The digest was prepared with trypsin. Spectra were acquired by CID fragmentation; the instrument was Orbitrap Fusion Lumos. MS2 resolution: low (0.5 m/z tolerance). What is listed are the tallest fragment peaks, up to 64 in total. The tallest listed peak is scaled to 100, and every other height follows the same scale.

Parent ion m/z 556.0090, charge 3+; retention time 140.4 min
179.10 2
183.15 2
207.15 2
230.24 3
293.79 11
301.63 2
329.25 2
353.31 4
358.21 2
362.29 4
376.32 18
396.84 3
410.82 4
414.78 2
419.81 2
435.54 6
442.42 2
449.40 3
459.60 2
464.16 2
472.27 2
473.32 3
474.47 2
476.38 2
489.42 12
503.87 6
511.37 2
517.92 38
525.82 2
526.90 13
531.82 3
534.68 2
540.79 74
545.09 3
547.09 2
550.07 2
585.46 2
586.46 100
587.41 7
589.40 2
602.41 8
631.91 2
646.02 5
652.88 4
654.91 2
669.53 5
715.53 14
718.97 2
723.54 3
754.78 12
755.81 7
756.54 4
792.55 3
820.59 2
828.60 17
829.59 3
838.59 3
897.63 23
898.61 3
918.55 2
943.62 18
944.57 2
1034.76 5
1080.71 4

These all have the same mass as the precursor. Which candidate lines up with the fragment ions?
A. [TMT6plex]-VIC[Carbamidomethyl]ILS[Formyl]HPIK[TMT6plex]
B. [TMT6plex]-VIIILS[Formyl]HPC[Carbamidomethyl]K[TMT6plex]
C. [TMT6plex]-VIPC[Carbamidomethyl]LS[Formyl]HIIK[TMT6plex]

[TMT6plex]-VIC[Carbamidomethyl]ILS[Formyl]HPIK[TMT6plex], option A. Per candidate, the matched b and y ions number 20 for A, 5 for B and 9 for C.

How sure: fairly high
What each peak is: y3²⁺ 293.79; b1 329.25; y4²⁺ 362.29; y1 376.32; y5-H2O²⁺ 410.82; b5²⁺ 414.78; b2 442.42; y2 489.42; b7²⁺ 540.79; y3 586.46; y3+i 587.41; b3 602.41; b9²⁺ 646.02; y9²⁺ 669.53; b4 715.53; y4 723.54; y5-H2O 820.59; b5 828.60; b5+i 829.59; y5 838.59; b6 943.62; b6+i 944.57; b7 1080.71